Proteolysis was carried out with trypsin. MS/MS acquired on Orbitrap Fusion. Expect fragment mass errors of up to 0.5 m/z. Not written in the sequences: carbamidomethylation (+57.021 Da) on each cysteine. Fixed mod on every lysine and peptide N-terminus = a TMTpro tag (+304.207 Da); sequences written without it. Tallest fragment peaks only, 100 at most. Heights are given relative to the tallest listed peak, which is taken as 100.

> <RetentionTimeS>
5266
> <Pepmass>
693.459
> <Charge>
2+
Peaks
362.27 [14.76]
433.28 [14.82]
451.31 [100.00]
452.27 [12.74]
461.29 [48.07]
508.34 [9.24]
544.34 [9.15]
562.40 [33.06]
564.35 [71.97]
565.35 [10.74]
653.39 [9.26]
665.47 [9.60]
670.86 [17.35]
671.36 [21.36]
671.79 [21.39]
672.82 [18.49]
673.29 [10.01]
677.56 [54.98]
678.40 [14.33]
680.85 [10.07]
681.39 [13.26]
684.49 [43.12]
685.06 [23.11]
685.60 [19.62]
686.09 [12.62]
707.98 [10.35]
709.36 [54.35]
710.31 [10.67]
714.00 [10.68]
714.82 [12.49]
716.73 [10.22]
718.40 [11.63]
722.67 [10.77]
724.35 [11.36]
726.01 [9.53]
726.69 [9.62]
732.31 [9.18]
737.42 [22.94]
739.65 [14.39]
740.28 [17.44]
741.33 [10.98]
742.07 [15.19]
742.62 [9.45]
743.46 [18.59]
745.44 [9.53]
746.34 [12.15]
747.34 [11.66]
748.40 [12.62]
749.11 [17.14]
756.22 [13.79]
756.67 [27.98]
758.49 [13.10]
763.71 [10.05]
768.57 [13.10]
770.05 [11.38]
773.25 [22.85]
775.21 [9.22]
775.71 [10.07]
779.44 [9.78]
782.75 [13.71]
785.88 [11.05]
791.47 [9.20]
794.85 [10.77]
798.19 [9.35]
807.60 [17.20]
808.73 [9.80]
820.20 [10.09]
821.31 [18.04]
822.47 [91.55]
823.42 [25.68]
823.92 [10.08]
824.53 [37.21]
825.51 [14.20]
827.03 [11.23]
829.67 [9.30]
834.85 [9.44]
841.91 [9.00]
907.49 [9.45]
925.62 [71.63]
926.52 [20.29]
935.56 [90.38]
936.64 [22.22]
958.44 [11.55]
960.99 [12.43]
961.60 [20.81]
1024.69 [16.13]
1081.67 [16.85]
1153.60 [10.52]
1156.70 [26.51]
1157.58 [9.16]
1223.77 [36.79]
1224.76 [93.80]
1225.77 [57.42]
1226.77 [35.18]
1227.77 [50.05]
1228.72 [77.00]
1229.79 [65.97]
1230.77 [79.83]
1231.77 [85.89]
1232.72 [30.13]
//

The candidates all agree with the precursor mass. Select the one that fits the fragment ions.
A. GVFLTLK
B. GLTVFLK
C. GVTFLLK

C: GVTFLLK. Match counts for b and y ions: 9 for A, 6 for B and 12 for C.

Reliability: 99%
Labelled peaks: 362.27 b1, 433.28 a2 or y1-H2O, 451.31 y1, 452.27 y1 M+1, 461.29 b2, 544.34 b3-H2O, 562.40 b3, 564.35 y2, 565.35 y2 M+1, 677.56 y3, 678.40 y3 M+1, 684.49 precursor-H2O(2+), 709.36 b4, 710.31 b4 M+1, 822.47 b5, 823.42 b5 M+1, 824.53 y4, 825.51 y4 M+1, 925.62 y5, 926.52 y5 M+1, 935.56 b6, 936.64 b6 M+1, 1024.69 y6